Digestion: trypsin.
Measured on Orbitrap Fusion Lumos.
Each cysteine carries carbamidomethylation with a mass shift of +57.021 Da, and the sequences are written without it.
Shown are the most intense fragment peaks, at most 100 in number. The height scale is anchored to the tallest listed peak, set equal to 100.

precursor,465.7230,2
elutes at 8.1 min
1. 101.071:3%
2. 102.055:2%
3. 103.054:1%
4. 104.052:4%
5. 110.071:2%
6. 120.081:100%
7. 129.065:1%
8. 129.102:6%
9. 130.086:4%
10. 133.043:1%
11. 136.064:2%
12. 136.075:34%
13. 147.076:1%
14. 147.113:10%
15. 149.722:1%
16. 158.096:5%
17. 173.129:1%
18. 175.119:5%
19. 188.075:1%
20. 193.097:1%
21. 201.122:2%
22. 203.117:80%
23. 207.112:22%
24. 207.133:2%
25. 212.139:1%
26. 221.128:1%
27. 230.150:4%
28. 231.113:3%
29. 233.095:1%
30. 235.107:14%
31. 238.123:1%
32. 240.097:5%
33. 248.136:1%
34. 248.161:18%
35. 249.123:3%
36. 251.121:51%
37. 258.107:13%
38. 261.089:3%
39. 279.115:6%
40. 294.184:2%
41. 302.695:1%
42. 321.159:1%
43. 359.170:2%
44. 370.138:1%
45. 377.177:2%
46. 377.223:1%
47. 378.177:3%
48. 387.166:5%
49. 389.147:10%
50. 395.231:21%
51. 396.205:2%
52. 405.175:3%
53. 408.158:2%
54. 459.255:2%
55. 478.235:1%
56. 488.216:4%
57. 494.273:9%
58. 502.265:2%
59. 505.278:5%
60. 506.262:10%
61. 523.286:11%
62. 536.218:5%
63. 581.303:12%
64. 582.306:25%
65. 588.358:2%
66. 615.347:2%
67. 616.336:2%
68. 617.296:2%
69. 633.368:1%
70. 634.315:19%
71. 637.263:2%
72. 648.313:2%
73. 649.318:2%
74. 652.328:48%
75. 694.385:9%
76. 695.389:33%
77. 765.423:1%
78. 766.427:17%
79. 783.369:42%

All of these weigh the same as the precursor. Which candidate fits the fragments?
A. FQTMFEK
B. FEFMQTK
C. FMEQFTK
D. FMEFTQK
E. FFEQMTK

C, i.e. FMEQFTK. b and y ions matched: 3 for A, 3 for B, 9 for C, 6 for D and 3 for E.

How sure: 99%
Peak identities:
101.071	immonium Q
102.055	immonium E
104.052	immonium M
120.081	immonium F
129.102	y1-H2O
130.086	y1-NH3
147.113	y1
221.128	int(FT-CO)
230.150	y2-H2O
231.113	int(FT-H2O)
233.095	int(ME-CO)
240.097	int(EQ-H2O)
248.161	y2
249.123	int(FT)
251.121	a2
258.107	int(EQ)
261.089	int(ME)
279.115	b2
387.166	int(EQF-H2O)
389.147	int(MEQ)
395.231	y3
405.175	int(EQF)
408.158	b3
505.278	y4-H2O
506.262	y4-NH3
523.286	y4
536.218	b4
634.315	y5-H2O
652.328	y5
783.369	y6